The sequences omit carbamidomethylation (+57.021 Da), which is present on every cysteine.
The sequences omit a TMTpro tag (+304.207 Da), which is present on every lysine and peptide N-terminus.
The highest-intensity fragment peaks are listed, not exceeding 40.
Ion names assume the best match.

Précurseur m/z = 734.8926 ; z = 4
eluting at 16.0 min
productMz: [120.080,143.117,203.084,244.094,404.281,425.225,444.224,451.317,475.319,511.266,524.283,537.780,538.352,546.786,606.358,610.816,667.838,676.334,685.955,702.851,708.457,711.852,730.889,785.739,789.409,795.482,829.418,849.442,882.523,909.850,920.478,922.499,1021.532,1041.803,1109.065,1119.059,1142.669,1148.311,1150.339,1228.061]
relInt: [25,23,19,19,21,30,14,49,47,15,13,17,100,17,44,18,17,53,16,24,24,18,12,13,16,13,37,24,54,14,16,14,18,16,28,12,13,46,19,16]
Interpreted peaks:
y2	538.352
y6	882.523
y1	451.317
b2	475.319
b3	606.358
Imm-F	120.080
y4	708.457
b5	849.442
b1	404.281
internal QD	244.094
internal AM	203.084
b7	1021.532
b6	920.478
internal AMLQ	444.224
y5	795.482
y8	1142.669
Sequences that fit:
* VAMQDATAQMAMLQFISSGLSK, probability 99%
Modifications: only the fixed ones | Calculated monoisotopic mass: 2935.5467 Da | Precursor mass error: -1.8 ppm | Backbone bonds with an ion: 12 of 21 | Source protein: Aconitate hydratase, mitochondrial (ACO2, Q99798) | Species: Homo sapiens | Precursor neutral mass: 2935.541 Da | Stretches of unproven order: Q4-D5, A8-Q14, F15-I16, G19-L20

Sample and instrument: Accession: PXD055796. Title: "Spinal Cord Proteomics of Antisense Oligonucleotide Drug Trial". Derived from Homo sapiens. The sample: run type: fraction series; material: spinal cord tissue; extract: high-pH reversed-phase peptide fraction; fraction: 43. The enzyme used for digestion was trypsin. Peptides were fragmented with HCD and the spectra were recorded on Orbitrap Astral.